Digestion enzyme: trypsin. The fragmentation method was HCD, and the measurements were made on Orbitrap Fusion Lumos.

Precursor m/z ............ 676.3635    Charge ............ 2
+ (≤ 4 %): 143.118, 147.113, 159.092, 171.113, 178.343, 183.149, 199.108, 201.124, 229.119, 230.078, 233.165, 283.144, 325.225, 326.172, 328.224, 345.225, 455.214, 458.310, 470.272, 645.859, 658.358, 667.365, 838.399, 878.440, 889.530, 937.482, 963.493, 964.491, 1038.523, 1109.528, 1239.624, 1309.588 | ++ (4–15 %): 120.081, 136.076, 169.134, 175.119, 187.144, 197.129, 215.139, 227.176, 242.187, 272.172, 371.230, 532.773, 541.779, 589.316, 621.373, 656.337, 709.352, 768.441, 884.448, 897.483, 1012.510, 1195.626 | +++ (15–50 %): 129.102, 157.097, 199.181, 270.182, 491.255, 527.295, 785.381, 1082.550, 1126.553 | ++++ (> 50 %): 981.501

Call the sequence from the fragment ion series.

The 2+ precursor ion, m/z 676.3635, has neutral mass 1350.712 Da.

y ladder, starting at 19.018 for water plus a proton, read from the C-terminus:
y1 175.119: +156.101 = R
y2 272.172: +97.053 = P
y4 470.272: +198.100 = a gap that fits P + T (order open)
y5 527.295: +57.023 = G
y6 656.337: +129.042 = E
y7 785.381: +129.044 = E
y8 884.448: +99.067 = V
y9 981.501: +97.053 = P
y10 1082.550: +101.049 = T
y11 1195.626: +113.076 = L/I
What remains between the final y ion and the whole peptide (MH+)? 156.09 = a gap that fits R, or G + V (order open)

b series, N-terminal end first, starting from the mass of a proton (1.007):
b? 157.097: +156.090 = a gap that fits R, or G + V (order open)
b? 270.182: +113.085 = L/I
b? 371.230: +101.048 = T

From these steps alone: {156.090}LTPVEEG{198.100}PR. I and L are not distinguished.

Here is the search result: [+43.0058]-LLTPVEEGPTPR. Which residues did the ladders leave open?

156.090 Da is [+43.0058]-L, whose residues add up to 156.090.
198.100 Da is PT, whose residues add up to 198.100.
Calculated mass 1350.714 Da; observed 1350.712 Da.

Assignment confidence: 85%
Annotated peaks: 175.119 is y1 +R, 272.172 is y2 +P, 470.272 is y4 +PT, 527.295 is y5 +G, 656.337 is y6 +E, 785.381 is y7 +E, 884.448 is y8 +V, 981.501 is y9 +P, 491.255 is y9++, 1082.550 is y10 +T, 541.779 is y10++, 1195.626 is y11 +L, 157.097 is b1 +[+43.0058]-L, 270.182 is b2 +L, 371.230 is b3 +T, 963.493 is y9-H2O, 532.773 is y10-H2O++, 589.316 is y11-H2O++, 129.102 is a1, 242.187 is a2, 667.365 is precursor-H2O++, 169.134 is internal PV-CO, 171.113 is internal TP-CO, 187.144 is internal LT-CO, 197.129 is internal PV, 199.108 is internal TP, 201.124 is internal VE-CO, 215.139 is internal LT, 229.119 is internal VE, 326.172 is internal PVE, 455.214 is internal PVEE, 964.491 is y9-H2O isotope